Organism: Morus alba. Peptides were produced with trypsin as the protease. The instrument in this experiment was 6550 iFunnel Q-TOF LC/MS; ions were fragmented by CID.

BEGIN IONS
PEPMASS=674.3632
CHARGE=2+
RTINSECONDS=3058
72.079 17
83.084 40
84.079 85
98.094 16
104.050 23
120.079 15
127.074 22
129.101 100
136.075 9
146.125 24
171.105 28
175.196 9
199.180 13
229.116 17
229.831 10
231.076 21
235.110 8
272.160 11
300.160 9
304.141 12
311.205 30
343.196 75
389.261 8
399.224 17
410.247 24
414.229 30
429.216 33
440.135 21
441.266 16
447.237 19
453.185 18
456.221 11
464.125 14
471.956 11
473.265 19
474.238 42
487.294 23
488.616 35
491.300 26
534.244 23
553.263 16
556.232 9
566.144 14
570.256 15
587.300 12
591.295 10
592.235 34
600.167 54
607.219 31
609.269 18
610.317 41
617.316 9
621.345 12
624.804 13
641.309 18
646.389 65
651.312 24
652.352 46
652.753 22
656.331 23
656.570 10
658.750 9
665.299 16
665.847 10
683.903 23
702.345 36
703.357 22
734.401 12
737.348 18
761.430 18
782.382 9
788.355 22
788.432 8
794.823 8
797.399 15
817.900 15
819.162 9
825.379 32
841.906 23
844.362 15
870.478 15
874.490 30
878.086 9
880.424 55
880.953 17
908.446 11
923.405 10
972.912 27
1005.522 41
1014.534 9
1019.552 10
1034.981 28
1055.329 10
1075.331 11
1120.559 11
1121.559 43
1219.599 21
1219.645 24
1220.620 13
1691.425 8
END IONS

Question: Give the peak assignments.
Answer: 72.079 = V immonium; 84.079 = K-NH3 immonium; 104.050 = M immonium; 343.196 = b3+; 456.221 = b4-H2O+; 473.265 = y4-NH3+; 474.238 = b4+; 610.317 = y11++; 646.389 = y6+; 665.847 = prec-NH3++; 702.345 = b6+; 761.430 = y7+; 874.490 = y8+; 1005.522 = y9+; 1120.559 = y10+; 1219.645 = y11+

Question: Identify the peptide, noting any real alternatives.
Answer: KVDMLDGVTITR - 90%

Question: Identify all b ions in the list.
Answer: b3, b4 and b6.

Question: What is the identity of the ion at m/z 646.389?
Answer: m/z: 646.389 | Ion: y6+ | Description: the last 6 residues (GVTITR), charge 1+

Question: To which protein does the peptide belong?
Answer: 60S ribosomal protein L9 (L484_000672, W9SMP3, Morus notabilis), residues 128 to 139.